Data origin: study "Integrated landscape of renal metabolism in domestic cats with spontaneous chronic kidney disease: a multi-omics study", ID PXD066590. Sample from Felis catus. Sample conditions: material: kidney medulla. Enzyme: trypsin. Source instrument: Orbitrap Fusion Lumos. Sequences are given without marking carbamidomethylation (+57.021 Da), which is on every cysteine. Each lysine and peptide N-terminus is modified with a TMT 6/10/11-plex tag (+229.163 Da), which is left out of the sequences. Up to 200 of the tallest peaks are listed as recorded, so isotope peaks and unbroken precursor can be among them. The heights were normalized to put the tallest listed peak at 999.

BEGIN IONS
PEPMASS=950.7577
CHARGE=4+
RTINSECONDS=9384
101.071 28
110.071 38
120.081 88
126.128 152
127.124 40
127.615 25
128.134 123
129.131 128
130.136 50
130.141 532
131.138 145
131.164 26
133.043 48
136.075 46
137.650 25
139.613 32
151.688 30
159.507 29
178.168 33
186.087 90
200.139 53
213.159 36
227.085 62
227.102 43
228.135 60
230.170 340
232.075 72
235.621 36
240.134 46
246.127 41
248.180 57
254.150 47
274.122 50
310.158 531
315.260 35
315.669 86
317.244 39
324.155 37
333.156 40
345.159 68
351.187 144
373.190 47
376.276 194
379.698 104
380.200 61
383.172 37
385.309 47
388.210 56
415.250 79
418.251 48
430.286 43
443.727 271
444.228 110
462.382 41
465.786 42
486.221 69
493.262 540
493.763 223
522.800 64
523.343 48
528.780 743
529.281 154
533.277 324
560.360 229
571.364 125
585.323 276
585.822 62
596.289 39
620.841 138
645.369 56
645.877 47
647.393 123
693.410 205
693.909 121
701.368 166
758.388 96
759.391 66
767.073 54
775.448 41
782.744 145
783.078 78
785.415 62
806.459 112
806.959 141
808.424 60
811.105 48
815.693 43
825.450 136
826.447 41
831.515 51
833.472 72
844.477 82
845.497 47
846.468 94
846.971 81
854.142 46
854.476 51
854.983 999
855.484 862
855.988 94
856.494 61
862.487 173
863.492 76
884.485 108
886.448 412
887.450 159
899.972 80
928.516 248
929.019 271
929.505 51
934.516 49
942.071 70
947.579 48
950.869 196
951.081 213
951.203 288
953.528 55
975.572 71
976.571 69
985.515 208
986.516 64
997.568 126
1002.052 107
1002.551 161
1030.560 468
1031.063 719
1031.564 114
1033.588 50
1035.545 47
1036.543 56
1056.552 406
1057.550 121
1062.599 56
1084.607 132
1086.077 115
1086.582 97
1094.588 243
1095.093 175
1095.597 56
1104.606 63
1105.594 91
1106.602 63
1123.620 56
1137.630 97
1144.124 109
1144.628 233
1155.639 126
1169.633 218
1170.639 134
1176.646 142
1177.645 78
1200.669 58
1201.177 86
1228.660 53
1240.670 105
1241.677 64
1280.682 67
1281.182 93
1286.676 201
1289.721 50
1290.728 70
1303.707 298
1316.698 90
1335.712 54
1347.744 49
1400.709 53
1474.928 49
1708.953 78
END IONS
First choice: TSDPAGQVAIACLVQGFFPPEPVRVTWSPSK
Probability correct: 99%
Mods: only the fixed ones
Chemical formula: C168[13C]8H273N41[15N]2O48S
Theoretical neutral mass: 3799.0173 Da
Precursor error: -4.1 ppm
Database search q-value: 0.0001
Residues whose order the peaks leave open: T1-S2, P4-A5, P20-E21, P22-R24, P29-S30
Peak labels: y13^2 at 854.98 | y13^2 isotope at 855.48 | y16^2 isotope at 1031.06 | reporter ion at 130.14 | y16^2 at 1030.56 | b7 at 886.45 | b9 at 1056.55 | cleaved tag at 230.17 | b3 at 533.28 | y14^2 isotope at 929.02 | y14^2 at 928.52 | y17^2 at 1094.59 | y18^2 isotope at 1144.63 | y3 at 560.36 | b10 at 1169.63 | b8 at 985.52 | y10^2 at 693.41 | y1 at 376.28 | y17^2 isotope at 1095.09 | b5 at 701.37 | y15^2 isotope at 1002.55 | b7 isotope at 887.45 | reporter ion at 126.13 | reporter ion at 131.14 | y12^2 isotope at 806.96 | b10 isotope at 1170.64 | reporter ion at 129.13 | y4 at 647.39 | reporter ion at 128.13 | b9 isotope at 1057.55 | y10^2 isotope at 693.91 | y17-17^2 at 1086.08 | y16^2 2nd isotope at 1031.56 | y12^2 at 806.46 | internal-ACLV at 444.23 | y18^2 at 1144.12 | y15^2 at 1002.05 | b11 at 1240.67 | y17-17^2 isotope at 1086.58 | b6 at 758.39 | y13-17^2 at 846.47 | y13^2 2nd isotope at 855.99 | y20^2 isotope at 1281.18 | immonium F at 120.08 | y19^2 isotope at 1201.18 | y13-17^2 isotope at 846.97 | y13 at 1708.95 | y5 at 833.47 | internal-IAC at 345.16 | y20^2 at 1280.68 | b6 isotope at 759.39 | b11 isotope at 1241.68 | b8 isotope at 986.52 | y13^2 3rd isotope at 856.49 | y19^2 at 1200.67 | y17^2 2nd isotope at 1095.60 | b12 at 1400.71 | reporter ion at 130.14 | y7 at 1033.59 | y6 at 934.52 | b2 at 418.25 | immonium C(cam) at 133.04 | internal-CLV at 373.19 | internal-QGF at 333.16 | reporter ion at 127.12 | internal-PPE at 324.16 | immonium Q at 101.07